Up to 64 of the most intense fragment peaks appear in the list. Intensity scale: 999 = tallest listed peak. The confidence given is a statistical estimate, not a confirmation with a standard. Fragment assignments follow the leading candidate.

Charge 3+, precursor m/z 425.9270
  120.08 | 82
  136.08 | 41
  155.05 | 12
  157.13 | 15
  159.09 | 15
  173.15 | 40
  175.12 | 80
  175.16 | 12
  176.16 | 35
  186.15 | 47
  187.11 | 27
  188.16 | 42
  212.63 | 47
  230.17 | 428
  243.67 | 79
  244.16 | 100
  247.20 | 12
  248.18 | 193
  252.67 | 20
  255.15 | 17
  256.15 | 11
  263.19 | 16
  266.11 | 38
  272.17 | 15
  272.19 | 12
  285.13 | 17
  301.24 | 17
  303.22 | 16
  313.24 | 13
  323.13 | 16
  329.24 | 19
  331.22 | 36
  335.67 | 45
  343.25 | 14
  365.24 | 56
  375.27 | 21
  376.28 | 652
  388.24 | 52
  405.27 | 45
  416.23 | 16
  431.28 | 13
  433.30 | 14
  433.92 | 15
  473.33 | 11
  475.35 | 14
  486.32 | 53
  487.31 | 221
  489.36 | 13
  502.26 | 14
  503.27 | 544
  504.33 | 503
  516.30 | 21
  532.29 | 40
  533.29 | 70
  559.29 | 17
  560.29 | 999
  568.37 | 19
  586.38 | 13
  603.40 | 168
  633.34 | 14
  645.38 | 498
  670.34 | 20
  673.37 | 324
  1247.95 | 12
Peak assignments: 376.28 y1, 504.33 y2, 252.67 y2++, 603.40 y3, 331.22 b1, 388.24 b2, 503.27 b3, 560.29 b4, 673.37 b5, 486.32 y2-H2O, 487.31 y2-NH3, 244.16 y2-NH3++, 586.38 y3-NH3, 303.22 a1, 532.29 a4, 645.38 a5, 230.17 cleaved tag
Assignment: (tmt)-TGDGIVQK(tmt) (0.99)
PTMs: a TMT 6/10/11-plex tag on the N-terminus and a TMT 6/10/11-plex tag on K8 | Chemical formula: C50[13C]8H100N12[15N]2O17 | Monoisotopic mass: 1274.7600 Da | Precursor error: -0.6 ppm | Species: Homo sapiens | Measured neutral mass: 1274.759 Da | Order not shown by the fragments: none

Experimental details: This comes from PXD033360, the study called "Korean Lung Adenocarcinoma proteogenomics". The origin of the sample is Homo sapiens. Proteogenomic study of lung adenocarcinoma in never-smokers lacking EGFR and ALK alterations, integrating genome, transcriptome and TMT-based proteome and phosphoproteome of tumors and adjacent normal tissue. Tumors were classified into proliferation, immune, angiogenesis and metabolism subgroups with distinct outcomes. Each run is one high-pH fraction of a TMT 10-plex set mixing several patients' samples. Sample conditions: material: lung tissue; clinical group: never-smoker lung adenocarcinoma without EGFR or ALK alteration; extract: tryptic peptides, high-pH reversed-phase fraction, global proteome; fraction: 17. Cleaved with trypsin. Recorded with HCD fragmentation (instrument: Q Exactive).